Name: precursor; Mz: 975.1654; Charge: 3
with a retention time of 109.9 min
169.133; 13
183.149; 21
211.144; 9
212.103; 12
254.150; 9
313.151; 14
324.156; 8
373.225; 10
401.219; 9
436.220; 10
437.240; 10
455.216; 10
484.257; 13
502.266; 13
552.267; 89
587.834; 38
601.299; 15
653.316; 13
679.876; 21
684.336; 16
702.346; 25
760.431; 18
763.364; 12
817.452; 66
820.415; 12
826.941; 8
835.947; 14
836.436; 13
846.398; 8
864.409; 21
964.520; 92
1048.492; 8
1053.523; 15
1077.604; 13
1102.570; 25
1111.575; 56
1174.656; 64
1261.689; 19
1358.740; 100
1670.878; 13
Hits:
1. EAPVGFTPPELDPNTPSPIFGGSTGGLLR: strong, 90%
Calculated monoisotopic mass: 2922.4763 Da; Error: -0.7 ppm; Cleavages seen: 10 of 28; Protein match: Photosystem I reaction center subunit II, chloroplastic (KIW84_046436, A0A9D4XR09); Position in protein: 60-88; Protein's organism: Pisum sativum; Residues whose order the peaks leave open: E1-F6, P8-D12, P13-T15, G22-R29
Peak identities:
mz,ion
760.431,y8
817.452,y9
964.520,y10
1077.604,y11
1174.656,y12
587.834,y12++
1261.689,y13
1358.740,y14
679.876,y14++
1670.878,y17
835.947,y17++
1111.575,y22++
601.299,b6
702.346,b7
826.941,y17-H2O++
1102.570,y22-H2O++
436.220,b5-H2O
684.336,b7-H2O
183.149,internal-PI-CO
211.144,internal-PI
212.103,internal-PN
254.150,internal-PVG
313.151,internal-PNT
324.156,internal-PPE
401.219,internal-PVGF
437.240,internal-PPEL
455.216,internal-PELD
502.266,internal-PVGFT
552.267,internal-PPELD

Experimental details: Derived from Lathyrus oleraceus. Conditions of this sample: material: chloroplast membrane fraction; extract: sucrose gradient membrane fraction, in-gel tryptic digest. Digestion protease: trypsin. The instrument used was Orbitrap Eclipse.